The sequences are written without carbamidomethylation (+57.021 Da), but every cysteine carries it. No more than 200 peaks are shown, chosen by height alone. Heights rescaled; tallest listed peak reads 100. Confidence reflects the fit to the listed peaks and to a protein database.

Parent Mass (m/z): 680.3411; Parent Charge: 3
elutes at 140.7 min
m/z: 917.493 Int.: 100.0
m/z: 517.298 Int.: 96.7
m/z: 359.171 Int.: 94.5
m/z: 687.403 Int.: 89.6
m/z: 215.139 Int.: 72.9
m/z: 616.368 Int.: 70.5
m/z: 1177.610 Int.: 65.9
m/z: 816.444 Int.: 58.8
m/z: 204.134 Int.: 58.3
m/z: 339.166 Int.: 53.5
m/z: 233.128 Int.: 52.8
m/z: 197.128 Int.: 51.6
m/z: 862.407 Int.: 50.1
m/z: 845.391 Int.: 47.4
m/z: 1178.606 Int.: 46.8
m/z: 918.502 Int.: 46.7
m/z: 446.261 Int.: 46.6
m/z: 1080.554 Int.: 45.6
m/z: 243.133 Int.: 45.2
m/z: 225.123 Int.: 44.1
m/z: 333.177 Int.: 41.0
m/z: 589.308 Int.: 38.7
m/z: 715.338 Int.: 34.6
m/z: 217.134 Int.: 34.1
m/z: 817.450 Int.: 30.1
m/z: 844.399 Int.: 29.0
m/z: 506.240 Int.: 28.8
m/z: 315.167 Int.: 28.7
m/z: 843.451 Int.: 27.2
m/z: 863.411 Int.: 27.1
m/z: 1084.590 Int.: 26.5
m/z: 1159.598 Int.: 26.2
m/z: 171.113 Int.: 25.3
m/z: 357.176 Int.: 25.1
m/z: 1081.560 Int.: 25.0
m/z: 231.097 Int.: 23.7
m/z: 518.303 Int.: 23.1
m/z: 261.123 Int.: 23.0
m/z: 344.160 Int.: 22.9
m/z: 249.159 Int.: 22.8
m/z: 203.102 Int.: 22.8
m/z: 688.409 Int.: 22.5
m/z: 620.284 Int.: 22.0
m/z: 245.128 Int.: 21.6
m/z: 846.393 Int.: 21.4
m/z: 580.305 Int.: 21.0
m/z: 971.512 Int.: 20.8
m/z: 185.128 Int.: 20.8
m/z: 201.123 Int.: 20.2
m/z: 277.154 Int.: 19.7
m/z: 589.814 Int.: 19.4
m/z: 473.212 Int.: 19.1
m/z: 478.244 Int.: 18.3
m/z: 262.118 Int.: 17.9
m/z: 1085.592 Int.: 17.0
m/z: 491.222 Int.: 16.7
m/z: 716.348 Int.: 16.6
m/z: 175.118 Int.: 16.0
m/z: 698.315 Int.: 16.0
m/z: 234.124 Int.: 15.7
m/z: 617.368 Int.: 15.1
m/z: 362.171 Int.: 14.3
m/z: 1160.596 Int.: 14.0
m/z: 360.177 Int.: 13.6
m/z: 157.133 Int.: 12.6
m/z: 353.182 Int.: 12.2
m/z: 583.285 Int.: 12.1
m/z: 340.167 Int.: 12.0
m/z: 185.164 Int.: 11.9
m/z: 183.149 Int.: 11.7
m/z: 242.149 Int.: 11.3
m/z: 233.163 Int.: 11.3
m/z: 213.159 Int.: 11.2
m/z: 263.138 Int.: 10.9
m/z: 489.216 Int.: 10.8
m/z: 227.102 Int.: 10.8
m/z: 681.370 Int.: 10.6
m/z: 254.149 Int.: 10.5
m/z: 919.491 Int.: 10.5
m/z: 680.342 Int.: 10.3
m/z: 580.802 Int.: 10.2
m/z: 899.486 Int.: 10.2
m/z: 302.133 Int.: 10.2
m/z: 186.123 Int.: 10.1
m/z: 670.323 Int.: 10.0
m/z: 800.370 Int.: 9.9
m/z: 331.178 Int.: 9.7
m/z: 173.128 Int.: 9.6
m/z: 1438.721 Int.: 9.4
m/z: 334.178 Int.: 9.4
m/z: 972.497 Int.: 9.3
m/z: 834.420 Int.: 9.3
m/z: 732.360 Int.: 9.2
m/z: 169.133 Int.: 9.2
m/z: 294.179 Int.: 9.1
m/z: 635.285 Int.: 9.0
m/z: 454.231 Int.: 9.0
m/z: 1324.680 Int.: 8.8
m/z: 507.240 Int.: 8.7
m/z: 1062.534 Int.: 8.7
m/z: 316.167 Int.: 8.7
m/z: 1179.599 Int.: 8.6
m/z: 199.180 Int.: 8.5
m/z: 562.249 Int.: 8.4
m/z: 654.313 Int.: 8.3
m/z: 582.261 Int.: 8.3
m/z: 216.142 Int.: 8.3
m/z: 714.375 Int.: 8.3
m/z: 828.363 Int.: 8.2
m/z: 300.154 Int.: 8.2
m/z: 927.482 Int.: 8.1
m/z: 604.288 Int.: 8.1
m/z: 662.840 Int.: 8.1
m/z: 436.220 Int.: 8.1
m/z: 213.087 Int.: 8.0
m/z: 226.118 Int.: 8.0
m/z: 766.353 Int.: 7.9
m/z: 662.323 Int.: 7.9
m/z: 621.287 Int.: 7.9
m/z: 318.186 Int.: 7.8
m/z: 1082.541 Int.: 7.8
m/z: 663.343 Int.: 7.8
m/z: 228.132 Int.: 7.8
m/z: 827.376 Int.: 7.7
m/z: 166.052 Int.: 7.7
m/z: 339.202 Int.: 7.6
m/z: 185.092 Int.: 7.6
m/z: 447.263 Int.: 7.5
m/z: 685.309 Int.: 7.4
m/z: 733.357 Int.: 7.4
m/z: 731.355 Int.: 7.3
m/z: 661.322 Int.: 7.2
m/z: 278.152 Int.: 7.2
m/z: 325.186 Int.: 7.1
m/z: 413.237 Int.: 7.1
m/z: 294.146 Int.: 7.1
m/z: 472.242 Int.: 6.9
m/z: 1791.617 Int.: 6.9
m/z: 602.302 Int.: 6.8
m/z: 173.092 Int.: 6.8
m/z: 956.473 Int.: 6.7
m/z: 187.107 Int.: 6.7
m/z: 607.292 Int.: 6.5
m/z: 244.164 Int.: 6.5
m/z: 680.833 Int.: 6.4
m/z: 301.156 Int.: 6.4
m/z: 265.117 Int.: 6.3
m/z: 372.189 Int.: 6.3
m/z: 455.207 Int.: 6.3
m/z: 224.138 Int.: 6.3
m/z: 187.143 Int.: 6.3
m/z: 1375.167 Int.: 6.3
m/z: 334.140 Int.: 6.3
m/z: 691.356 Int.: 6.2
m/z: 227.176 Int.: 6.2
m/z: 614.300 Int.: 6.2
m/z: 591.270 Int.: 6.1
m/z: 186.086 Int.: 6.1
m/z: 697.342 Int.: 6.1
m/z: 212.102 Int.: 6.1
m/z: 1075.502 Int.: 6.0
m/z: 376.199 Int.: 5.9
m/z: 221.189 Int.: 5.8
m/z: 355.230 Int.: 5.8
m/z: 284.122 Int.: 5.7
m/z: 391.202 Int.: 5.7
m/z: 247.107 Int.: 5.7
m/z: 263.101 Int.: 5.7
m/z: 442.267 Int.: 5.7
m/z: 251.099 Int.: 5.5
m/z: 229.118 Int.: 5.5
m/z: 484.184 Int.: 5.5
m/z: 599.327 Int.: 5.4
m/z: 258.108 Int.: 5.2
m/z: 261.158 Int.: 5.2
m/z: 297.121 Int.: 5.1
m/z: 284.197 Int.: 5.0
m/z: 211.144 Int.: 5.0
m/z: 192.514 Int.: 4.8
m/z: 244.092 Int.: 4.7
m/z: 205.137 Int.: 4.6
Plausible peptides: {"ELNPFNFPYTEAVALEGK": "99%"}
Calculated mass: 2038.0048 Da
Intensity explained: 71%
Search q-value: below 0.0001
Source protein: Gliding motility protein (mglA1, O67509)
Taxon: Aquifex aeolicus
Matched peaks: 157.133 is internal-AL-CO | 171.113 is internal-AV | 185.128 is internal-AL | 186.123 is y2-H2O+ | 187.107 is y2-NH3+ | 203.102 is internal-TE-CO | 204.134 is y2+ | 205.137 is y2+ iso1 | 212.102 is internal-NP | 213.087 is internal-TE-H2O | 215.139 is a2+ | 216.142 is a2+ iso1 | 217.134 is internal-PF-CO | 225.123 is b2-H2O+ | 228.132 is internal-LN | 231.097 is internal-TE | 233.128 is internal-PY-CO | 234.124 is internal-FN-CO | 242.149 is internal-AVA | 243.133 is b2+ | 245.128 is internal-PF | 247.107 is internal-YT-H2O | 261.123 is internal-PY | 262.118 is internal-FN | 265.117 is internal-YT | 284.122 is internal-TEA-H2O | 284.197 is internal-VAL | 300.154 is internal-EAV | 302.133 is internal-TEA | 315.167 is y3-H2O+ | 316.167 is y3-H2O+ iso1 | 325.186 is internal-LNP | 333.177 is y3+ | 334.178 is y3+ iso1 | 339.166 is b3-H2O+ | 340.167 is b3-H2O+ iso1 | 344.160 is internal-PYT-H2O | 357.176 is b3+ | 359.171 is internal-NPF | 360.177 is internal-NPF iso1 | 362.171 is internal-PYT | 413.237 is internal-VALE | 436.220 is b4-H2O+ | 446.261 is y4+ | 447.263 is y4+ iso1 | 454.231 is b4+ | 473.212 is internal-NPFN | 506.240 is internal-PFNF | 507.240 is internal-PFNF iso1 | 517.298 is y5+ | 518.303 is y5+ iso1 | 562.249 is internal-PYTEA | 580.305 is y11-H2O++ | 580.802 is y11-H2O++ iso1 | 583.285 is b5-H2O+ | 589.308 is y11++ | 589.814 is y11++ iso1 | 616.368 is y6+ | 617.368 is y6+ iso1 | 661.322 is internal-PYTEAV | 662.840 is y12++ | 663.343 is y12++ iso1 | 680.342 is p+++ | 687.403 is y7+ | 688.409 is y7+ iso1 | 698.315 is b6-NH3+ | 715.338 is b6+ | 766.353 is internal-PFNFPY | 816.444 is y8+ | 817.450 is y8+ iso1 | 844.399 is b7-H2O+ | 845.391 is b7-NH3+ | 846.393 is b7-NH3+ iso1 | 862.407 is b7+ | 863.411 is b7+ iso1 | 899.486 is y9-H2O+ | 917.493 is y9+ | 918.502 is y9+ iso1 | 1062.534 is y10-H2O+ | 1080.554 is y10+ | 1081.560 is y10+ iso1 | 1159.598 is y11-H2O+ | 1160.596 is y11-H2O+ iso1 | 1177.610 is y11+ | 1178.606 is y11+ iso1 | 1179.599 is y11+ iso2 | 1324.680 is y12+ | 1438.721 is y13+

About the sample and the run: The sample was sourced from Aquifex aeolicus. Experimental condition: strain: VF5; material: cells; medium: SME mineral medium with thiosulfate under H2/CO2; time: late exponential phase; extract: total protein extract (5% SDS), S-Trap digestion. Digestion protease: trypsin. Acquisition details: instrument Q Exactive, fragmentation HCD.